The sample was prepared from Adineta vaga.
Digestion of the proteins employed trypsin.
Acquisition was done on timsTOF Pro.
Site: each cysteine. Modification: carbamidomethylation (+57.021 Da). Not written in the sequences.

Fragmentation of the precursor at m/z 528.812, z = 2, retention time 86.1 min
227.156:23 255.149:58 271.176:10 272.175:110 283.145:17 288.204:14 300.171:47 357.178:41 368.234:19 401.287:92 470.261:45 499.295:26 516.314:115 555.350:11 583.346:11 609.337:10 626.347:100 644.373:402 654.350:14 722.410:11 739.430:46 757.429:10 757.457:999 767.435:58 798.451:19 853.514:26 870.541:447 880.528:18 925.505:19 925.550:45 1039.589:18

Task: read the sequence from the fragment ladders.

The precursor ion (m/z 528.812, charge 2+) has a neutral mass of 1055.609 Da.

Take water plus a proton (19.018) as the start and read the y series from the C-terminus:
y2 288.204: +269.186 = perhaps L/I + R (order unknown)
y3 401.287: +113.083 = L/I
y4 516.314: +115.027 = D
y5 644.373: +128.059 = Q
y6 757.457: +113.084 = L/I
y7 870.541: +113.084 = L/I
Last y ion to MH+: 186.08 = W

Result: WLLQDL[269.186], incomplete where a mass is shown. Leu and Ile weigh the same, so both are written L.

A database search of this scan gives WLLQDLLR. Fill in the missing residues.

Gap 269.186 -> LR (269.185)
Total: 1055.613 Da calculated, 1055.609 Da from the precursor.

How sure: firm, 99%
Annotated peaks: 288.20 y(2) +LR | 401.29 y(3) +L | 516.31 y(4) +D | 644.37 y(5) +Q | 757.46 y(6) +L | 870.54 y(7) +L | 300.17 b(2) +WL | 271.18 y(2)-NH3 | 853.51 y(7)-NH3 | 272.18 a(2) | 357.18 LQD internal | 470.26 LLQD internal